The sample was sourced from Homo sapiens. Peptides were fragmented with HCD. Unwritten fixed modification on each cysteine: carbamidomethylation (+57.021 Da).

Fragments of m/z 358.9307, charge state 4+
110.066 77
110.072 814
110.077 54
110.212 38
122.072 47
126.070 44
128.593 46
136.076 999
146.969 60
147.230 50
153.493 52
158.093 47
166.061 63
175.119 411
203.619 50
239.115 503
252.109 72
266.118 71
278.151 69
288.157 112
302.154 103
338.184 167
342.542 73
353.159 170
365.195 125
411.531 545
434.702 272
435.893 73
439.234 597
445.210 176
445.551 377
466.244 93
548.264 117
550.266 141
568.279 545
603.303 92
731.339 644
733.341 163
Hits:
#1 VTHNIHYETYR (high, 99%)
Modified residues: none; Elemental formula: C64H93N19O19; Theoretical neutral mass: 1431.6895 Da; Matched intensity: 79%; Backbone bonds with an ion: 9 of 10; Species: Homo sapiens; Neutral mass: 1431.694 Da; Stretches of unproven order: N4-I5
Labelled peaks: 136.08 -> imm Y, 110.07 -> imm H, 731.34 -> y5, 439.23 -> y3, 411.53 -> y9+++, 568.28 -> y4, 239.12 -> int(TH), 175.12 -> y1, 434.70 -> y6++, 445.21 -> y10+++, 353.16 -> int(THN), 338.18 -> b3, 550.27 -> y4-H2O, 365.20 -> int(HNI), 548.26 -> b9++, 466.24 -> int(THNI), 252.11 -> int(HN), 158.09 -> y1-NH3